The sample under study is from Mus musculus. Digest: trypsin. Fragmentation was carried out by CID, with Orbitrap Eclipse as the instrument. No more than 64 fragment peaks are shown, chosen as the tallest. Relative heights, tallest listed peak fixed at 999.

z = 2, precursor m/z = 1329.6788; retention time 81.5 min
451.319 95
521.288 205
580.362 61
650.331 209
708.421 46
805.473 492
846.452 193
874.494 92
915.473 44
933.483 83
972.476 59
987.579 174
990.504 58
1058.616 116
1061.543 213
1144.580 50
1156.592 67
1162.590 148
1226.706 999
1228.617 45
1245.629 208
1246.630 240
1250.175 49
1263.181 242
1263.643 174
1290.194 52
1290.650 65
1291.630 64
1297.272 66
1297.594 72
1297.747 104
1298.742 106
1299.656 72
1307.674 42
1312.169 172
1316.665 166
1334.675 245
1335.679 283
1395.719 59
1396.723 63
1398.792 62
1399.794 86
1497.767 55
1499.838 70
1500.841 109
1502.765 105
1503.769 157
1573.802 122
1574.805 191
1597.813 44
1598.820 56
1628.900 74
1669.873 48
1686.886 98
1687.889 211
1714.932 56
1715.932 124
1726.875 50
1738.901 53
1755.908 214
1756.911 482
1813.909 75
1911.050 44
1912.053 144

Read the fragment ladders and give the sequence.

The precursor ion at m/z 1329.6788 carries charge 2+, so its neutral mass is 2657.343 Da.

From a start of water plus a proton (19.018), the y ions read from the C-terminal end:
y1 451.319: +432.301 = K(+304.21)
y2 580.362: +129.043 = E
y3 708.421: +128.059 = Q
y4 805.473: +97.052 = P
y5 972.476: +167.003 = S(+79.97)
y7 1156.592: +184.116 = a gap (could be A + L/I, in either order)
y 1395.719: +239.127 = a stretch of undetermined residues
y 1597.813: +202.094 = a gap (could be A + M, or T + T, in either order)
What is left from the last y ion to MH+: 1060.54 = a stretch of undetermined residues

b series, read from the N-terminus, beginning at a proton (1.007):
b2 521.288: +520.281 = a gap (could be D + T, or E + S, after taking off the terminal +304.21, in either order)
b3 650.331: +129.043 = E
b5 846.452: +196.121 = a gap (could be P + V, in either order)
b6 933.483: +87.031 = S
b7 990.504: +57.021 = G
b8 1061.543: +71.039 = A
b9 1162.590: +101.047 = T
b10 1263.643: +101.053 = T
b11 1334.675: +71.032 = A
b13 1502.765: +168.090 = a gap (could be A + P, in either order)
b14 1573.802: +71.037 = A
b15 1686.886: +113.084 = L/I

Combined: [520.281 Da]E[196.121 Da]SGATTA[168.090 Da]ALS[+79.9663]PQEK[+304.2071]. These steps give only the mass of each gap. Read L as L or I.

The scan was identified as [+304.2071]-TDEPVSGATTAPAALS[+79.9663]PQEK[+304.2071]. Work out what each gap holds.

520.281 = [+304.2071]-TD (calculated 520.282)
196.121 = PV (calculated 196.121)
168.090 = PA (calculated 168.090)
The whole peptide comes to 2657.345 Da, against 2657.343 measured.

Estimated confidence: 0.99
Matched peaks: y1 (451.319), y2 (580.362), y3 (708.421), y4 (805.473), y5 (972.476), y7 (1156.592), y10 (1395.719), y12 (1597.813), b2 (521.288), b3 (650.331), b5 (846.452), b6 (933.483), b7 (990.504), b8 (1061.543), b9 (1162.590), b10 (1263.643), b11 (1334.675), b13 (1502.765), b14 (1573.802), b15 (1686.886), y5-H3PO4 (874.494), y6-H3PO4 (987.579), y7-H3PO4 (1058.616), y9-H3PO4 (1226.706), y10-H3PO4 (1297.747), y11-H3PO4 (1398.792), y12-H3PO4 (1499.838), y15-H3PO4 (1714.932), y17-H3PO4 (1911.050), b6-H2O (915.473), b9-H2O (1144.580), b10-H2O (1245.629), b11-H2O (1316.665), b16-H3PO4 (1755.908), b10-H2O isotope (1246.630), y10-H3PO4 isotope (1298.742), b11 isotope (1335.679), y10 isotope (1396.723), y11-H3PO4 isotope (1399.794), y12-H3PO4 isotope (1500.841), b13 isotope (1503.769), b14 isotope (1574.805), y12 isotope (1598.820)